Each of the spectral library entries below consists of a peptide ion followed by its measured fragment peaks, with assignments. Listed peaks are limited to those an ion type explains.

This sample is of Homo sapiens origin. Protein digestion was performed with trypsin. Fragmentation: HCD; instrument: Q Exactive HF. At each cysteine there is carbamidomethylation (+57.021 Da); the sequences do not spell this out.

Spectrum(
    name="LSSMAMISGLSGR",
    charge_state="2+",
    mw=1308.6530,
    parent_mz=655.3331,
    data=[(104.052, 4599, "imm. M"), (173.129, 4410, "a(2)"), (175.119, 6319, "y(1)"), (183.113, 3197, "b(2)-H2O"), (201.123, 4595, "b(2)"), (219.080, 1431, "SM internal"), (270.143, 5509, "b(3)-H2O"), (290.117, 1547, "SMA internal"), (489.279, 3801, "y(5)"), (576.308, 9999, "y(6)"), (689.394, 9101, "y(7)"), (820.433, 9566, "y(8)"), (891.471, 9855, "y(9)"), (1022.506, 2638, "y(10)"), (1109.544, 6018, "y(11)")]
)
Confidence: 0.99